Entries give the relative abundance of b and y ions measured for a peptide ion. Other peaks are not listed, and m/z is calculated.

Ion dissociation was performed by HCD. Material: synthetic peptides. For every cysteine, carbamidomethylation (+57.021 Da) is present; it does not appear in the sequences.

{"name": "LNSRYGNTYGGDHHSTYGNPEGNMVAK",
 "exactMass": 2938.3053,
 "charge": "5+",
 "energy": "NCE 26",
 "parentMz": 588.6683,
 "MZ": [147.113, 159.113, 218.150, 228.134, 317.218, 423.213, 448.259, 453.725, 535.257, 553.913, 562.302, 587.596, 619.323, 641.951, 660.958, 678.630, 698.972, 748.366, 769.335, 805.395, 845.419, 880.890, 906.443, 990.933],
 "i": [6, 1, 8, 5, 4, 100, 2, 5, 2, 2, 5, 5, 65, 3, 22, 4, 79, 14, 6, 4, 13, 4, 6, 9],
 "label": ["y1+", "y3++", "y2+", "b2+", "y3+", "y8++", "y4+", "b8++", "b9++", "b15+++", "y5+", "b16+++", "y6+", "b17+++", "b18+++", "y19+++", "b19+++", "y7+", "y22+++", "b7+", "y8+", "b16++", "b8+", "b18++"]}

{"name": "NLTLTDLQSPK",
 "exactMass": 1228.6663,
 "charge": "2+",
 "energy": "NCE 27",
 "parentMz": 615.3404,
 "MZ": [147.113, 228.134, 244.166, 329.182, 331.198, 394.711, 451.253, 459.256, 501.777, 543.314, 558.319, 572.340, 658.341, 687.367, 788.415, 901.499, 986.515, 1002.547, 1115.631],
 "i": [1, 47, 10, 16, 13, 1, 1, 5, 1, 2, 2, 8, 2, 14, 53, 46, 1, 100, 1],
 "label": ["y1+", "b2+", "y2+", "b3+", "y3+", "y7++", "y8++", "y4+", "y9++", "b5+", "y10++", "y5+", "b6+", "y6+", "y7+", "y8+", "b9+", "y9+", "y10+"]}

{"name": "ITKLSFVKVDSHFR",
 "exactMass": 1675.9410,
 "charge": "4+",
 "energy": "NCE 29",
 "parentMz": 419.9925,
 "MZ": [175.119, 215.139, 230.127, 273.643, 296.828, 322.187, 329.851, 343.234, 378.873, 380.690, 407.884, 444.738, 445.579, 456.318, 459.246, 488.277, 494.272, 521.960, 543.350, 546.278, 566.342, 567.806, 611.322, 661.305, 667.864, 690.419, 731.912, 760.374, 888.469, 987.537, 1134.605],
 "i": [12, 12, 12, 40, 2, 24, 3, 12, 2, 16, 4, 42, 8, 1, 8, 51, 21, 59, 2, 26, 6, 19, 74, 39, 100, 3, 4, 34, 17, 4, 1],
 "label": ["y1+", "b2+", "y3++", "y4++", "y7+++", "y2+", "y8+++", "b3+", "y9+++", "y6++", "y10+++", "y7++", "y11+++", "b4+", "y3+", "y12+++", "y8++", "y13+++", "b5+", "y4+", "b10++", "y9++", "y10++", "y5+", "y11++", "b6+", "y12++", "y6+", "y7+", "y8+", "y9+"]}

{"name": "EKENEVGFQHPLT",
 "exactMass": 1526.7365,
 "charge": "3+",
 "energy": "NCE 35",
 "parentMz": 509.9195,
 "MZ": [120.066, 233.150, 251.119, 258.145, 298.164, 330.202, 371.698, 387.187, 467.261, 501.230, 595.320, 630.273, 648.304, 729.341, 742.388, 786.363, 799.410, 898.478, 933.431, 1061.490],
 "i": [40, 7, 1, 14, 8, 71, 4, 16, 33, 23, 14, 81, 2, 3, 14, 4, 100, 4, 2, 2],
 "label": ["y1+", "y2+", "b4++", "b2+", "y5++", "y3+", "y6++", "b3+", "y4+", "b4+", "y5+", "b5+", "b11++", "b6+", "y6+", "b7+", "y7+", "y8+", "b8+", "b9+"]}